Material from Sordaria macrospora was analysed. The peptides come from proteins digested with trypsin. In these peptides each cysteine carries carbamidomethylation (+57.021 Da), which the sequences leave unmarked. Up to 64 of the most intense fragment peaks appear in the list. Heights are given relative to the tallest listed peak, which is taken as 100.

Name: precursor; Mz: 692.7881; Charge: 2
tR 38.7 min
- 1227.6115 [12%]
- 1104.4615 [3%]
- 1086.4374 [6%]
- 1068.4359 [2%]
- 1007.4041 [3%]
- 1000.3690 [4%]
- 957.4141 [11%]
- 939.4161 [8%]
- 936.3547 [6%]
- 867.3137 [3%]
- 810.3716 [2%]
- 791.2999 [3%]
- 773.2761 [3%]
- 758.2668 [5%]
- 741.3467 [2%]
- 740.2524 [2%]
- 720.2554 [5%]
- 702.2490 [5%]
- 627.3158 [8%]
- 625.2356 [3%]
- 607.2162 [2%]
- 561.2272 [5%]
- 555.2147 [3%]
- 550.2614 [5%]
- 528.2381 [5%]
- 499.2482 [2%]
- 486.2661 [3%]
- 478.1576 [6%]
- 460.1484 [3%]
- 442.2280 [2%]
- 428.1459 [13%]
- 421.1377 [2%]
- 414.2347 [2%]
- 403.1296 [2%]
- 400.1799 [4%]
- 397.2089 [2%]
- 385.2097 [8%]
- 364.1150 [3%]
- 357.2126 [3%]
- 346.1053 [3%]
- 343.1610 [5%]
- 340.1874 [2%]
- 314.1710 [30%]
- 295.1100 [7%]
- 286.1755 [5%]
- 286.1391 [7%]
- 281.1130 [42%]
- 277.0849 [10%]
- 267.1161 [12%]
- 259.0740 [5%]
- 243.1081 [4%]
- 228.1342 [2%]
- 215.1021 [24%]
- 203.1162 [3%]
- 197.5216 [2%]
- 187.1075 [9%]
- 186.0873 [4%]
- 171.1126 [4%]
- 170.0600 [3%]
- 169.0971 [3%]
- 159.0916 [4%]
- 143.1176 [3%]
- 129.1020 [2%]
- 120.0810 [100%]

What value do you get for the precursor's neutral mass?
1383.562 Da, where the mass equals 2 times (m/z − 1.00728).

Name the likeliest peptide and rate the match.
* VDVAGGQGGSEM[Oxidation]FD (0.99)

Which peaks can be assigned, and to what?
imm F (120.0810), internal-VA-CO (143.1176), internal-VA (171.1126), internal-GQ (186.0873), a2 (187.1075), b2 (215.1021), internal-VAG (228.1342), internal-GGQ (243.1081), internal-EM[Oxidation]-H2O (259.0740), internal-M[Oxidation]F-CO (267.1161), internal-EM[Oxidation] (277.0849), y2 (281.1130), internal-DVA (286.1391), a3 (286.1755), internal-M[Oxidation]F (295.1100), b3 (314.1710), internal-DVAG (343.1610), internal-SEM[Oxidation]-H2O (346.1053), a4 (357.2126), internal-SEM[Oxidation] (364.1150), b4 (385.2097), a5 (414.2347), internal-GSEM[Oxidation] (421.1377), y3 (428.1459), b5 (442.2280), b6 (499.2482), b7 (627.3158), y7-H2O (740.2524), b9 (741.3467), y7 (758.2668), b10-H2O (810.3716), b11-H2O (939.4161), b11 (957.4141), y10 (1000.3690), y11-CH4SO (1007.4041), b12-H2O (1086.4374), b12 (1104.4615)

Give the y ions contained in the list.
y2, y3, y7 and y10.